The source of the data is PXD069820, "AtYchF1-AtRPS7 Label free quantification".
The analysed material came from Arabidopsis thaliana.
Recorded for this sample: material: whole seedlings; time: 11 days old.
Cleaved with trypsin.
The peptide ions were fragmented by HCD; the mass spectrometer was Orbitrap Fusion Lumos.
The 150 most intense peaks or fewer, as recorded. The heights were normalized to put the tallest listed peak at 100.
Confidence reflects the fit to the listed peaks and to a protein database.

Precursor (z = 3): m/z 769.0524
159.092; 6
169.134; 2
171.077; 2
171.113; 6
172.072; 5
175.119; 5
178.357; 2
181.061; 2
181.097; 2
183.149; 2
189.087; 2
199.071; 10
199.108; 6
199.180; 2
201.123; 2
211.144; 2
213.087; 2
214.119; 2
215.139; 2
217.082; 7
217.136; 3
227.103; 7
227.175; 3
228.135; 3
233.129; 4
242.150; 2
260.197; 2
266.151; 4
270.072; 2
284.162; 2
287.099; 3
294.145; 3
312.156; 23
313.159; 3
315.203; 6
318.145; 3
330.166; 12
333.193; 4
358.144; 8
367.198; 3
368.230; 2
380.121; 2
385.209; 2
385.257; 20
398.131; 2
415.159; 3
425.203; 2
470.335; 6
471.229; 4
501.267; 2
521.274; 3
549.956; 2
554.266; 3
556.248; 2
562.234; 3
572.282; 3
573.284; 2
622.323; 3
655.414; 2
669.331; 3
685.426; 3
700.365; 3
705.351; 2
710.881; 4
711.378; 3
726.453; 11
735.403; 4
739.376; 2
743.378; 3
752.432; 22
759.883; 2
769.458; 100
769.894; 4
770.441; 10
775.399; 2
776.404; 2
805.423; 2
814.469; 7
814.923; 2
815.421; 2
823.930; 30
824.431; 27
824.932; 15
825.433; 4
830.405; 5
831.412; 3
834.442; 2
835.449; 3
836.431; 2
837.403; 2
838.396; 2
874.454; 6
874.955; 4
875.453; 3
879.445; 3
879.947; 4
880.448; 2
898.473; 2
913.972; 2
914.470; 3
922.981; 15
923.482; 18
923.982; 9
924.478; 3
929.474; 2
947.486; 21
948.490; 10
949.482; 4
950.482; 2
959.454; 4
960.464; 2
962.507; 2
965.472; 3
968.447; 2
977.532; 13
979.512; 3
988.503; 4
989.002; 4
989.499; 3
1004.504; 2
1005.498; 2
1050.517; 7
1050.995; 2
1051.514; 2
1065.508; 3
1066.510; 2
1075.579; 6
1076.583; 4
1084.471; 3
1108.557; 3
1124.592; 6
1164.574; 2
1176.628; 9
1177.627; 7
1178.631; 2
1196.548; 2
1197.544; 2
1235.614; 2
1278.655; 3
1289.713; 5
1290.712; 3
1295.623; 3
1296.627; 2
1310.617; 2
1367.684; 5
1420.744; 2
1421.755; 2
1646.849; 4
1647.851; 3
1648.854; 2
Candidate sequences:
1) ESLMPTPEMLTKPDITSTWK (0.99)
Monoisotopic mass: 2304.1382 Da; Error: -1.2 ppm; Backbone bonds with an ion: 15 of 19; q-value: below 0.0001; Measured neutral mass: 2304.135 Da; Order taken from the database: E1-S2, P13-D14, S17-T18, W19-K20
Ion assignments: Imm-W = 159.09, a2+ = 189.09, b2-H2O+ = 199.07, b2+ = 217.08, b3-H2O+ = 312.16, b3-H2O+ 13C = 313.16, b3+ = 330.17, y2+ = 333.19, internal PEM = 358.14, internal PTPE = 425.20, internal PEML = 471.23, y4+ = 521.27, internal PTPEM = 556.25, y5+ = 622.32, internal PTPEML = 669.33, y12++ = 710.88, y12++ 13C = 711.38, y6+ = 735.40, y13++ = 775.40, y14-H2O++ = 814.92, y14-NH3++ = 815.42, y14++ = 823.93, y14++ 13C = 824.43, y14++ 13C2 = 824.93, y14++ 13C3 = 825.43, y15++ = 874.45, y15++ 13C = 874.96, y15++ 13C2 = 875.45, y16-H2O++ = 913.97, y16-NH3++ = 914.47, y16++ = 922.98, y16++ 13C = 923.48, y16++ 13C2 = 923.98, y16++ 13C3 = 924.48, y8-H2O+ = 929.47, y8+ = 947.49, y8+ 13C = 948.49, y17++ = 988.50, y17++ 13C = 989.00, y17++ 13C2 = 989.50, y9+ = 1075.58, y9+ 13C = 1076.58, y10+ = 1176.63, y10+ 13C = 1177.63, y10+ 13C2 = 1178.63, y11+ = 1289.71, y11+ 13C = 1290.71, y12+ = 1420.74, y12+ 13C = 1421.76, y14+ = 1646.85, y14+ 13C = 1647.85, y14+ 13C2 = 1648.85